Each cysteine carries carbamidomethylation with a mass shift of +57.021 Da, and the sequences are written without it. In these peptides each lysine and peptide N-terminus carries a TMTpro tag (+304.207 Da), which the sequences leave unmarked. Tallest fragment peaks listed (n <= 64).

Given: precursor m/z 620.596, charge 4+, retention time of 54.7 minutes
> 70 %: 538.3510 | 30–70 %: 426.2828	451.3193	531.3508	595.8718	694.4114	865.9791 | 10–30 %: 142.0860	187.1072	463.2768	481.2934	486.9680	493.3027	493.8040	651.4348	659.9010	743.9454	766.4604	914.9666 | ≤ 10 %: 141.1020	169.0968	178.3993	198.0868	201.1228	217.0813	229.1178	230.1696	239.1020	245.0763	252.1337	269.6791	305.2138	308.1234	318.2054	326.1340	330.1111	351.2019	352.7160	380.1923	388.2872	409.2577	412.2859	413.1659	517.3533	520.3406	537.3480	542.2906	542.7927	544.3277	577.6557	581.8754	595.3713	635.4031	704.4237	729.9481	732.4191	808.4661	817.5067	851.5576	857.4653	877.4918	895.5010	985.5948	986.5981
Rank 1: NKPLEQS(+79.97)VEDLSK, probability 99%
PTMs: phosphorylation on S7
Elemental formula: C87[13C]21H183N20[15N]6O36P
Matched intensity: 63%
Bond coverage: 9 of 12
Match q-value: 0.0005
Protein's organism: Homo sapiens
Precursor neutral mass: 2478.355 Da
Fragment assignments: 538.3510 is y2; 595.8718 is b5²⁺; 451.3193 is y1; 694.4114 is b7-H3PO4²⁺; 426.2828 is b2²⁺; 531.3508 is b4²⁺; 865.9791 is b10-H3PO4²⁺; 743.9454 is b8-H3PO4²⁺; 766.4604 is y4; 659.9010 is b6²⁺; 914.9666 is b10²⁺; 651.4348 is y3; 201.1228 is int LS; 895.5010 is y5; 808.4661 is b9-H3PO4²⁺; 305.2138 is intact tag; 877.4918 is y5-H2O; 520.3406 is y2-H2O; 851.5576 is b2; 269.6791 is y2²⁺; 245.0763 is int ED; 229.1178 is int VE; 217.0813 is int ED-CO

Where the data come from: Material from Homo sapiens was analysed. enzyme=trypsin. How were the spectra acquired? On Orbitrap Fusion Lumos, using HCD.